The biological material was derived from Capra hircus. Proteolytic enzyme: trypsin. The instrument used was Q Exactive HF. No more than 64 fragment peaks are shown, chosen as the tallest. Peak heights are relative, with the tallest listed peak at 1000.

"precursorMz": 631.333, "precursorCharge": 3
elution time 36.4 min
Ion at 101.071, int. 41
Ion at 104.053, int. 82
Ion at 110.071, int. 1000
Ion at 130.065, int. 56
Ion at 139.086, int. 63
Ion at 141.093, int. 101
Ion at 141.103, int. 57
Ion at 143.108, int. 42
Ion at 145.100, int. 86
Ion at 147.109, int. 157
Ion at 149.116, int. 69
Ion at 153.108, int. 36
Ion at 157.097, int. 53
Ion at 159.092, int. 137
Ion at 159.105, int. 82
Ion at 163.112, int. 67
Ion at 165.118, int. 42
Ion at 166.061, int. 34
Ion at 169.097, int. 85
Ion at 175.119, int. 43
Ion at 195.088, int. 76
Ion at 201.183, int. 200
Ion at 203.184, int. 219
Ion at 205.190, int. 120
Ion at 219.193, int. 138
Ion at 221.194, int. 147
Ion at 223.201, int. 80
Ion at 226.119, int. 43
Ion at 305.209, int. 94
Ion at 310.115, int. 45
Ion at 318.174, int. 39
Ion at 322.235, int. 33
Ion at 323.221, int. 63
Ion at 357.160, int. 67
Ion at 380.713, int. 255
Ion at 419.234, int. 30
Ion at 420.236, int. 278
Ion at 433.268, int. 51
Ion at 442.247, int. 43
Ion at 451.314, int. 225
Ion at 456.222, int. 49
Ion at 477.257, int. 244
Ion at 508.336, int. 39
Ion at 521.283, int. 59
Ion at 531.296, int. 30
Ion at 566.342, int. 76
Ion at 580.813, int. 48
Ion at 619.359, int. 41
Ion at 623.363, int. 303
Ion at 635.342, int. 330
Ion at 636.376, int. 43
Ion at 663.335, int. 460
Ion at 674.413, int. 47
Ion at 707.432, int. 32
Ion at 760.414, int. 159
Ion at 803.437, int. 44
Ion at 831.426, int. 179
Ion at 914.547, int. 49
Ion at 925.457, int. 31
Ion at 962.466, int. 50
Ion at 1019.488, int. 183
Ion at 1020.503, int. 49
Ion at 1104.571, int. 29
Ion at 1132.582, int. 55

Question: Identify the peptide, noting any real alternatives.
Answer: [+304.2054]-DGWPAMGIHGDK[+304.2054] [99%]

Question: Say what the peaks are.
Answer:
immonium H 110.071
b(3) 663.335
a(3) 635.342
y(3) 623.363
b(1) 420.236
y(4)^2 380.713
b(2) 477.257
y(1) 451.314
b(7) 1019.488
b(5) 831.426
y(4) 760.414
immonium W 159.092
whole tag 305.209
int PA 169.097
immonium M 104.053
int HG 195.088
y(2) 566.342
int PAMG 357.160
b(8) 1132.582
b(6) 962.466
int HGD 310.115
a(8) 1104.571

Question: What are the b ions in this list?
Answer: b1, b2, b3, b5, b6, b7 and b8.

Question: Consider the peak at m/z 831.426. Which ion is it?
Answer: m/z: 831.426 | Ion: b(5) | Description: the first 5 residues (DGWPA), charge 1+

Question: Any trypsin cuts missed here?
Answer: Count: 0.

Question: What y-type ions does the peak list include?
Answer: y1, y2, y3 and y4.